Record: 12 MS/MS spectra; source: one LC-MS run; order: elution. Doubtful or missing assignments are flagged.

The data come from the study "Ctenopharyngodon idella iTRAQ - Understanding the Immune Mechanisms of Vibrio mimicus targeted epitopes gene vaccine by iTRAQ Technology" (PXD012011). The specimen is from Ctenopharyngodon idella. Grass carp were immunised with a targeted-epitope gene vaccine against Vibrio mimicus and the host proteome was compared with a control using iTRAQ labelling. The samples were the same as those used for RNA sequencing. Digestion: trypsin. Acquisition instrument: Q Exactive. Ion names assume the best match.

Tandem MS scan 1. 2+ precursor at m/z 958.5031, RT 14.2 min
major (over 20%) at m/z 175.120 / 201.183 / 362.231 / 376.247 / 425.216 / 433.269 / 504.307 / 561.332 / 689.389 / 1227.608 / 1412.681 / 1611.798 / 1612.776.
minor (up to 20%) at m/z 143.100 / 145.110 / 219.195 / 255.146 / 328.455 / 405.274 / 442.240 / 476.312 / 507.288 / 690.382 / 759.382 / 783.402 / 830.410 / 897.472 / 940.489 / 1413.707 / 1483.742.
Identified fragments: 1227.61 = y13, 689.39 = b5, 433.27 = b2, 362.23 = b1, 425.22 = y4-NH3, 504.31 = b3, 561.33 = b4, 1412.68 = y15, 175.12 = y1, 405.27 = a2, 759.38 = y7, 476.31 = a3, 1483.74 = y16, 830.41 = y8, 255.15 = y2-NH3, 442.24 = y4
Ranking:
1. (+304.21)-GAAGQP(+15.99)GVAGAP(+15.99)GFP(+15.99)GPR, probability 65%

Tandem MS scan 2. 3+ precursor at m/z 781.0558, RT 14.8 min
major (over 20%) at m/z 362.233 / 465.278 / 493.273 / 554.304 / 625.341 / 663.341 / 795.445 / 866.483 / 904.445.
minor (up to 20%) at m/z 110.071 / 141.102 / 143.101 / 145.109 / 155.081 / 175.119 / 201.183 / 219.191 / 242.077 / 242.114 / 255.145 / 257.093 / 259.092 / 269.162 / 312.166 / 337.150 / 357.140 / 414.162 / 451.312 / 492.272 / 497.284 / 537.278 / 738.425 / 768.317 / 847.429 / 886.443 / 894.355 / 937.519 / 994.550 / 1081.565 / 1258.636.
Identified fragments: 493.27 = b2, 625.34 = y7, 795.45 = y9, 554.30 = y6, 362.23 = b1, 866.48 = y10, 465.28 = a2, 663.34 = b4, 904.45 = b7, 497.28 = y5, 847.43 = b6, 994.55 = y12, 357.14 = int. PSGD, 738.43 = y8, 312.17 = y3-NH3, 255.15 = y2-NH3, 175.12 = y1, 537.28 = y6-NH3, 1081.57 = y13, 937.52 = y11, 155.08 = int. GP, 242.11 = int. GPS, 886.44 = b7-H2O
Ranking:
1. (+304.21)-GMP(+15.99)GPSGPSGDSGAAGIAGPAGPR, probability 99%
Termini: one end was not made by the enzyme

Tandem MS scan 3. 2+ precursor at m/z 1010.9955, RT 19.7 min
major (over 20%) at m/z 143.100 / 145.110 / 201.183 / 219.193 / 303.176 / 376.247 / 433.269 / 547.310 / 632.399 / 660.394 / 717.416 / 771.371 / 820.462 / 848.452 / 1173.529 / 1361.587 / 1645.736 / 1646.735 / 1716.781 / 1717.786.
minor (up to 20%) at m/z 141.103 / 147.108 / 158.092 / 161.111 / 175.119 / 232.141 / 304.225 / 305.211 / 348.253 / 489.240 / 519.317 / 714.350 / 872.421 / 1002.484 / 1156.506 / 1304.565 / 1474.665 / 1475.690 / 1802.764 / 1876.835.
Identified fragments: 376.25 = b1, 547.31 = b3, 1173.53 = y12, 717.42 = b5, 1361.59 = y14, 660.39 = b4, 303.18 = y3, 848.45 = b6, 1646.74 = y17+i, 433.27 = b2, 1645.74 = y17, 771.37 = y8, 632.40 = a4, 820.46 = a6, 175.12 = y1, 305.21 = intact tag, 872.42 = y9, 519.32 = a3, 1002.48 = precursor-NH3²⁺, 489.24 = y5, 1474.67 = y15, 714.35 = y7, 158.09 = y1-NH3, 1304.57 = y13, 232.14 = y2, 348.25 = a1, 1156.51 = y12-NH3
Ranking:
1. (+304.21)-AGNIGMP(+15.99)GMTGPQGEAGR, probability 90%
2. (+304.21)-AGNIGMPGM(+15.99)TGPQGEAGR, probability 10%
The peaks do not settle the modification site.
Termini: one end was not made by the enzyme

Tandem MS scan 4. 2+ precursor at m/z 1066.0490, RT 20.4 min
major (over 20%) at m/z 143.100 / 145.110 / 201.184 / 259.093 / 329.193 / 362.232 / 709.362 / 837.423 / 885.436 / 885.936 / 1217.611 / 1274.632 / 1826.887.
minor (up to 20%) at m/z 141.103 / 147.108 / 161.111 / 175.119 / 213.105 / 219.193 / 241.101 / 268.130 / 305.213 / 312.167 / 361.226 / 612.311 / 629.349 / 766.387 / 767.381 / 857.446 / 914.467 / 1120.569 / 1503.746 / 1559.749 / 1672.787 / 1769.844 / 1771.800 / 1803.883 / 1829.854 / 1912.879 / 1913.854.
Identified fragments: 362.23 = b1, 885.94 = y19²⁺+i, 329.19 = y3, 885.44 = y19²⁺, 709.36 = y7, 837.42 = y9, 1217.61 = y13, 1274.63 = y14, 175.12 = y1, 1672.79 = y18, 1769.84 = y19, 305.21 = intact tag, 914.47 = b7, 766.39 = y8, 629.35 = b4, 1559.75 = y17, 312.17 = y3-NH3, 1120.57 = y12, 612.31 = y6, 857.45 = b6, 268.13 = int. PP(+15.99)G
Ranking:
1. (+304.21)-GPP(+15.99)GPMGPP(+15.99)GLAGPPGEPGR, probability 70%

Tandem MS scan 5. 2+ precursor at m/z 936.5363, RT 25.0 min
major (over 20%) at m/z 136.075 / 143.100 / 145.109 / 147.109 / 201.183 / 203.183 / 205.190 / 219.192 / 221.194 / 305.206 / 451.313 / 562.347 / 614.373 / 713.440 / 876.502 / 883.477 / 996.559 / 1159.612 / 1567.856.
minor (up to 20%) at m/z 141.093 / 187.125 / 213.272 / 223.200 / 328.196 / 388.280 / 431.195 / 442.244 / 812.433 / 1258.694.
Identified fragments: 883.48 = b5, 614.37 = y2, 996.56 = b6, 451.31 = y1, 136.08 = imm. Y, 1159.61 = b7, 713.44 = y3, 876.50 = y4, 305.21 = intact tag, 562.35 = b2, 1258.69 = b8, 812.43 = b4, 442.24 = b5²⁺
Ranking:
1. K(+304.21)ESYAIYVYK(+304.21), probability 85%
2. (+304.21)-KESYAIYVYK(+304.21), probability 10%
The peaks do not settle the modification site.
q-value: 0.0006

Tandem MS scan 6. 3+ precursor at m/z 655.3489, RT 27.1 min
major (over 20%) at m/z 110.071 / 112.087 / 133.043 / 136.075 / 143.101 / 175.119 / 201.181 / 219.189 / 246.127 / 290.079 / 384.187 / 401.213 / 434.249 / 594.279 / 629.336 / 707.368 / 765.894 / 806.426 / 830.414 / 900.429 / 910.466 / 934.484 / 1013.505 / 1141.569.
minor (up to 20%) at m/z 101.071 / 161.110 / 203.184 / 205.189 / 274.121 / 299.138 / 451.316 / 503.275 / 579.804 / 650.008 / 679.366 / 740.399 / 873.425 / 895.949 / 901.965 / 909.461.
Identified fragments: 175.12 = y1, 594.28 = b2, 434.25 = b1, 707.37 = b3, 401.21 = y3, 900.43 = y7-NH3, 133.04 = imm. C(cam), 765.89 = y12²⁺, 246.13 = int. C(+57.02)I-CO, 1013.51 = y8-NH3, 1141.57 = y9-NH3, 629.34 = y10²⁺, 934.48 = b5, 806.43 = b4, 112.09 = imm. R-NH3, 384.19 = y3-NH3, 740.40 = y6-NH3, 679.37 = a3, 579.80 = y9²⁺, 101.07 = imm. Q, 274.12 = int. C(+57.02)I
Ranking:
1. (+304.21)-EC(+57.02)IVQLC(+57.02)TVRPER, probability 99%
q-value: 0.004

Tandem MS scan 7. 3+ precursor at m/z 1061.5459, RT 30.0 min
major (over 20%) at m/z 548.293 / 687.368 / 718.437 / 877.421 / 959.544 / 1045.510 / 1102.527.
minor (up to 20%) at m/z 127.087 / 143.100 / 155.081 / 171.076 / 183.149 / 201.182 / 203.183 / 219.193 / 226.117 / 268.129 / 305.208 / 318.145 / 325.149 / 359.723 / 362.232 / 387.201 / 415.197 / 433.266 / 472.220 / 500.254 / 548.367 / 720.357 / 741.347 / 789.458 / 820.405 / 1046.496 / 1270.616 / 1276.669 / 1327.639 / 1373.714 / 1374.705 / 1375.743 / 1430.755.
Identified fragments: 718.44 = y4, 959.54 = y7, 687.37 = y11²⁺, 1102.53 = b10, 548.29 = b3, 877.42 = b7, 1045.51 = b9, 1270.62 = b12, 155.08 = int. GP, 226.12 = int. GPA, 415.20 = int. PP(+15.99)GF, 820.41 = b6, 1327.64 = b13, 548.37 = y2, 127.09 = int. GP-CO, 1430.76 = y12, 1276.67 = y10, 171.08 = int. P(+15.99)G, 1373.71 = y11, 268.13 = int. GPP(+15.99), 359.72 = y4²⁺, 362.23 = b1, 318.15 = int. P(+15.99)GF, 325.15 = int. GPP(+15.99)G, 305.21 = intact tag, 433.27 = b2, 789.46 = y5
Ranking:
1. (+304.21)-GADGNTGPAGPAGPLGSAGPP(+15.99)GFP(+15.99)GAP(+15.99)GPK(+304.21), probability 70%

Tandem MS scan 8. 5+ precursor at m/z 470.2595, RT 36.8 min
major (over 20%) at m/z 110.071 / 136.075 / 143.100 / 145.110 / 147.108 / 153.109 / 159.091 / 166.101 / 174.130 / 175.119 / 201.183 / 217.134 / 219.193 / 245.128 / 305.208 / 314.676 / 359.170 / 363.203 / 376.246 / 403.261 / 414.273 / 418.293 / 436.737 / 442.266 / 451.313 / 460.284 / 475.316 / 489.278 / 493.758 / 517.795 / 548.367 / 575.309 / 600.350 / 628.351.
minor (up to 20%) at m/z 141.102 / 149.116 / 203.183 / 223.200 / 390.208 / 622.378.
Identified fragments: 442.27 = b1, 575.31 = y7²⁺, 451.31 = y1, 493.76 = b5²⁺, 159.09 = imm. W, 628.35 = b2, 110.07 = imm. H, 359.17 = int. PFN, 403.26 = y4²⁺, 314.68 = b2²⁺, 363.20 = b3²⁺, 460.28 = y5²⁺, 548.37 = y2, 436.74 = b4²⁺, 217.13 = int. PF-CO, 414.27 = a1, 517.80 = y6²⁺, 245.13 = int. PF, 600.35 = a2
Ranking:
1. (+304.21)-HWPFNVIN(+0.98)DNTRPK(+304.21), probability 85%

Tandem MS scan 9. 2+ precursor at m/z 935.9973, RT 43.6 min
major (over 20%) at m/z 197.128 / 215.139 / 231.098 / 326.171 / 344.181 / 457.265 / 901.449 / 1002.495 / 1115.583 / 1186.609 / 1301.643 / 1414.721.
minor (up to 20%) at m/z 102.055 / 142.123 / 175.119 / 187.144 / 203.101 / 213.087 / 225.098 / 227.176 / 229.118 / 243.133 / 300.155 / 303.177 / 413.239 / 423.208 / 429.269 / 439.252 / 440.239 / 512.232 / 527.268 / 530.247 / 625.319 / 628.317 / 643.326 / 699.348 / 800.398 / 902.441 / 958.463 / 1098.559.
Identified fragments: 326.17 = b3-H2O, 1002.50 = y9, 344.18 = b3, 197.13 = b2-H2O, 1301.64 = y12, 1414.72 = y13, 1115.58 = y10, 215.14 = b2, 1186.61 = y11, 231.10 = int. TE, 457.27 = b4, 901.45 = y8, 800.40 = y7, 300.16 = int. IDA, 429.27 = a4, 187.14 = a2, 413.24 = int. IIDA, 628.32 = y5, 227.18 = int. II, 213.09 = int. TE-H2O, 243.13 = int. EI, 102.06 = imm. E, 423.21 = y3-NH3, 527.27 = y4, 440.24 = y3, 699.35 = y6, 439.25 = b4-H2O, 175.12 = y1, 203.10 = int. TT, 1098.56 = y10-NH3, 303.18 = y2, 225.10 = int. SH, 229.12 = int. ID
Ranking:
1. ITEIIDAITTTATSHQR, probability 99%
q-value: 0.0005

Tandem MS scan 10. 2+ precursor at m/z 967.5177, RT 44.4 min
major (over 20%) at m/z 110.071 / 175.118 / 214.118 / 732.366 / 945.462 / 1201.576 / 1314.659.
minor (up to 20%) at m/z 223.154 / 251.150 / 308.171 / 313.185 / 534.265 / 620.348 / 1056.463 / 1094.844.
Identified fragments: 214.12 = b2, 732.37 = y6, 175.12 = y1, 110.07 = imm. H, 1201.58 = y11, 945.46 = y9, 1314.66 = y12, 313.19 = b3, 534.27 = y4, 620.35 = b6, 308.17 = int. LGH, 223.15 = int. HL-CO, 251.15 = int. HL
Ranking:
1. VNVLGHLQQGGVPTPFDR, probability 90%
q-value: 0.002

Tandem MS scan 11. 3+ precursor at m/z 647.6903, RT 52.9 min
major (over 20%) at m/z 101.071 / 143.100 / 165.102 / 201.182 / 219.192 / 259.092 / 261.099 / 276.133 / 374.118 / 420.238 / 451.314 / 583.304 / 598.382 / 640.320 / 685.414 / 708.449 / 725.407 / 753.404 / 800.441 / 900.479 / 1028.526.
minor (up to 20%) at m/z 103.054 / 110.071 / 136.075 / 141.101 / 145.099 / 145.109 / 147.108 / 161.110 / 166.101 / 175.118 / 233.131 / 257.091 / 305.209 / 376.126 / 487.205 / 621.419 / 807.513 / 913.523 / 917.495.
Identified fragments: 640.32 = b3, 753.40 = b4, 451.31 = y1, 800.44 = y4, 420.24 = b1, 725.41 = a4, 276.13 = int. FQ, 900.48 = b5, 685.41 = y3, 1028.53 = b6, 583.30 = b2, 598.38 = y2, 101.07 = imm. Q, 136.08 = imm. Y, 305.21 = intact tag, 913.52 = y5
Ranking:
1. (+304.21)-DYGIFQIN(+0.98)SFK(+304.21), probability 90%

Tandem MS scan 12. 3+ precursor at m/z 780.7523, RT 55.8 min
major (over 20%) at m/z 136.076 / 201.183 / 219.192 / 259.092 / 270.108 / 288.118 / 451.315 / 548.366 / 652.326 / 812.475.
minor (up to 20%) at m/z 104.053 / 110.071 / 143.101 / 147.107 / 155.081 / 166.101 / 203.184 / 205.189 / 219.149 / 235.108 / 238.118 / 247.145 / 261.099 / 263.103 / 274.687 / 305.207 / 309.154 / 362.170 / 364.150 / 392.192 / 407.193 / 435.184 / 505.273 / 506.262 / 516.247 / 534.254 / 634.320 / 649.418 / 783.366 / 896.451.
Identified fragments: 548.37 = y2, 451.32 = y1, 136.08 = imm. Y, 288.12 = b3, 270.11 = b3-H2O, 812.48 = y4, 274.69 = y2²⁺, 263.10 = int. DF, 155.08 = b2-H2O, 435.18 = b4, 649.42 = y3, 407.19 = a4, 534.25 = b5, 362.17 = int. DFV, 364.15 = int. TDF, 235.11 = int. DF-CO, 309.15 = int. PGPG, 219.15 = int. FV-CO, 247.15 = int. FV, 516.25 = b5-H2O, 104.05 = imm. M
Ranking:
1. ATDFVVPGPGTLEMIYTPK(+304.21), probability 90%
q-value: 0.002